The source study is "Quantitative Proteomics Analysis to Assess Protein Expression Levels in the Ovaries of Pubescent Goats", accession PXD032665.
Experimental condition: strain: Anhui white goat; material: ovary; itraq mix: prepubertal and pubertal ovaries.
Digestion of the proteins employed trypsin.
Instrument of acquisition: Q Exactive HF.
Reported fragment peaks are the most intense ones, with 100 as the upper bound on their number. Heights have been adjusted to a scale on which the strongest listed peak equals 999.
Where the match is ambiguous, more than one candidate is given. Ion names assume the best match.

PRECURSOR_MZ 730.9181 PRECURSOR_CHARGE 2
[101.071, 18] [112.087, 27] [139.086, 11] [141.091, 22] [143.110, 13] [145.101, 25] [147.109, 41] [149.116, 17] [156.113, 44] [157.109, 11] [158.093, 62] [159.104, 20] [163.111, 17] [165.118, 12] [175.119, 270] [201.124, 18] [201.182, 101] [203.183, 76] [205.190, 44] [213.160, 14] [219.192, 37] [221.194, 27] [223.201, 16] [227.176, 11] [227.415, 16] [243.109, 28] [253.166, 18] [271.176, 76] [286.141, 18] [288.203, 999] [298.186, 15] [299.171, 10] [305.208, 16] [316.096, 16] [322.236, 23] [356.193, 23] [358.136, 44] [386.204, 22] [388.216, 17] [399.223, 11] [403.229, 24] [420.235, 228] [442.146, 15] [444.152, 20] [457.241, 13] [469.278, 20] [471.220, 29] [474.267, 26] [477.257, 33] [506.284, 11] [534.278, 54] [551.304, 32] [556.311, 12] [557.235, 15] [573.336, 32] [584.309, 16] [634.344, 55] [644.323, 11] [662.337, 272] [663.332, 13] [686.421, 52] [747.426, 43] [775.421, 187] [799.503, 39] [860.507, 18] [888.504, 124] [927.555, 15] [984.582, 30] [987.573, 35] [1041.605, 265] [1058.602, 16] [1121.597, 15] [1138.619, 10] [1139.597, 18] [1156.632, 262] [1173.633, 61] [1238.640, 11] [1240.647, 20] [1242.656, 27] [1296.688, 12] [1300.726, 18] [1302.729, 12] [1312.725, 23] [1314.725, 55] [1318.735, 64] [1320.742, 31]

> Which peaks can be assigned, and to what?
y1: 175.119
y2: 288.203
y3: 403.229
y4: 474.267
y5: 573.336
y6: 686.421
y7: 799.503
y8: 927.555
y9: 984.582
y10: 1041.605
b1: 420.235
b2: 477.257
b3: 534.278
b4: 662.337
b5: 775.421
b6: 888.504
b7: 987.573
b8: 1058.602
b9: 1173.633
y1-H2O: 157.109
y1-NH3: 158.093
y2-NH3: 271.176
y3-NH3: 386.204
y4-NH3: 457.241
y5-NH3: 556.311
b4-H2O: 644.323
b9-NH3: 1156.632
a3: 506.284
a4: 634.344
a5: 747.426
a6: 860.507
int LV: 213.160
int IL: 227.176
int GGQ: 243.109
int VAD: 286.141
int GQI: 299.171
int GGQI: 356.193
int LVAD: 399.223
imm Q: 101.071
imm R-NH3: 112.087
intact tag: 305.208

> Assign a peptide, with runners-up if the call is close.
[+304.2054]-N[+0.9840]GGQILVADLR
Confidence in the match: 99%

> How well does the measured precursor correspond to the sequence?
theoretical_mz=730.9223; error=-5.8 ppm.

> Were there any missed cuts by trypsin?
No missed cleavages.

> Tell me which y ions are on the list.
y1, y2, y3, y4, y5, y6, y7, y8, y9 and y10.

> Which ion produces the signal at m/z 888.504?
At m/z 888.504 the ion is b6, which denotes the first 6 residues (NGGQIL), charge 1+.